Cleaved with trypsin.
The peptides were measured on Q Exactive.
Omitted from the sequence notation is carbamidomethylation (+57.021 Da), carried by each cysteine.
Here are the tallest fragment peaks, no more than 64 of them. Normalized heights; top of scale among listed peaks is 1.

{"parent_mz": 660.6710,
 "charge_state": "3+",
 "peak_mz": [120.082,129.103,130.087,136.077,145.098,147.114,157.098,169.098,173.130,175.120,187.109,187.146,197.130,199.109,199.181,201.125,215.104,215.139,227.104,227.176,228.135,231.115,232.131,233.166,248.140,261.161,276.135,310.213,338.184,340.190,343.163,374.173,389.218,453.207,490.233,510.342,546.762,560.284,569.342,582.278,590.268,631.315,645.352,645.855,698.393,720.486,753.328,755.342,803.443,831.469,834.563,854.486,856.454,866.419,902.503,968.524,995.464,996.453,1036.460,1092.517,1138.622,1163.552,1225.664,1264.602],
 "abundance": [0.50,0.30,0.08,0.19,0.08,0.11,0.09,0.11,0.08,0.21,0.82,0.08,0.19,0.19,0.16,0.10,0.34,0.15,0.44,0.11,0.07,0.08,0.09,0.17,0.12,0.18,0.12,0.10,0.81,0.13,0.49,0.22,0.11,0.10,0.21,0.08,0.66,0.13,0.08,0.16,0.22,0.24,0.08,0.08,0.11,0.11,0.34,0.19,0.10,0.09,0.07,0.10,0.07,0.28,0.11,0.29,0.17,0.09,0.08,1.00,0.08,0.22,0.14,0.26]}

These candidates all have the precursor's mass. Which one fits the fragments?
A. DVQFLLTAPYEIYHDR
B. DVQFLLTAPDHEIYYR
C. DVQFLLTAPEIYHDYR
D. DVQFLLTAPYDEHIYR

C (DVQFLLTAPEIYHDYR).

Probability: 0.99
Matched peaks: 1092.52 y8, 187.11 a2, 338.18 y2, 546.76 y8^2, 120.08 imm. F, 343.16 b3, 227.10 int PE, 753.33 y5, 215.10 b2, 866.42 y6, 1264.60 y10, 1163.55 y9, 590.27 y4, 175.12 y1, 490.23 b4, 197.13 int LT-H2O, 136.08 imm. Y, 199.11 int PE-CO, 755.34 int PEIYHD, 261.16 int FL, 233.17 int FL-CO, 995.46 y7, 199.18 int LL-CO, 582.28 y9^2, 215.14 int LT, 340.19 int PEI, 248.14 int QF-CO, 276.14 int QF, 698.39 b6-H2O, 227.18 int LL, 389.22 int QFL, 169.10 int AP, 453.21 y3, 187.15 int LT-CO, 228.14 int VQ